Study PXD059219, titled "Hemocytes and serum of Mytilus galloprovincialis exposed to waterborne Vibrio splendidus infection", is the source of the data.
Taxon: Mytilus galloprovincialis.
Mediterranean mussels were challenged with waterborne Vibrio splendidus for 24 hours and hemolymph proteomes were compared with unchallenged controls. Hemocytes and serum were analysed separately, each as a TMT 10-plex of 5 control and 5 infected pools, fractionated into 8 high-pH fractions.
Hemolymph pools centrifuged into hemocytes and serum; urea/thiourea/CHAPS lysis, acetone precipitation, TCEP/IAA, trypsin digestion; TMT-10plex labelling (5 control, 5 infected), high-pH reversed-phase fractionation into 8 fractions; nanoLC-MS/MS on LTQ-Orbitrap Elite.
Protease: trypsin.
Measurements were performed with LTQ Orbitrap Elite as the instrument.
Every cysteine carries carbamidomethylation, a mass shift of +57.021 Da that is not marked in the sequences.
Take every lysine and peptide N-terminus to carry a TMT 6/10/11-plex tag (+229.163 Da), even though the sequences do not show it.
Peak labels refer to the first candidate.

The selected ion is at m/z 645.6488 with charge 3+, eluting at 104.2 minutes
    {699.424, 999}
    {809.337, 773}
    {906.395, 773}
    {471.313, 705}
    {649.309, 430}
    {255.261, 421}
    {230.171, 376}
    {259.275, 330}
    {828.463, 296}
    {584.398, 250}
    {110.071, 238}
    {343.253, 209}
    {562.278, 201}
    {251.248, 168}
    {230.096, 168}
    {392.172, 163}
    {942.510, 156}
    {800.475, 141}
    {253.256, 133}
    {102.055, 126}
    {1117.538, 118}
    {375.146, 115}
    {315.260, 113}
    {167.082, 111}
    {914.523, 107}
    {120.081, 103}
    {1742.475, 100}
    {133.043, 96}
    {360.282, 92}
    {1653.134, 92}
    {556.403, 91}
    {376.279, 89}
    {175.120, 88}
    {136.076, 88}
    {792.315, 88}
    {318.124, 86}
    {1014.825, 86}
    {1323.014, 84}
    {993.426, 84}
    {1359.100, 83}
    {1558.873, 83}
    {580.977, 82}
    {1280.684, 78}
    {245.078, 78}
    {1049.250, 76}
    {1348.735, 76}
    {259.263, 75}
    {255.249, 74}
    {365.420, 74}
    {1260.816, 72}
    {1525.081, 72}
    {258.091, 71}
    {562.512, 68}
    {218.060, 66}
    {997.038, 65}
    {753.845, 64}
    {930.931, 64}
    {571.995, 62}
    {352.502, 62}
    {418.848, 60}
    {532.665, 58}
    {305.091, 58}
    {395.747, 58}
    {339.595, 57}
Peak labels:
y_1 +R 175.12
y_3 +GC 392.17
y_5 +GL 562.28
y_6 +S 649.31
y_7 +C 809.34
y_8 +P 906.40
y_9 +S 993.43
b_1 +L 343.25
b_2 +Q 471.31
b_3 +L 584.40
b_4 +D 699.42
b_5 +E 828.46
b_6 +N 942.51
y_2-17 318.12
y_3-17 375.15
y_7-17 792.32
a_1 315.26
a_3 556.40
a_5 800.48
int. GC 218.06
int. PC-28 230.10
int. DE 245.08
int. PC 258.09
int. CSG 305.09
imm. E 102.06
imm. C(cam) 133.04
intact tag 230.17
Best hit: LQLDENSPCSGLGCR
Estimated confidence: 0.99
Formula: C75[13C]4H132N23[15N]O28S2
Mass error: +2.9 ppm
Bond coverage: 12 of 14
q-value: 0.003
Observed mass: 1933.925 Da
Residues the ladder does not order: G11-L12, G13-C14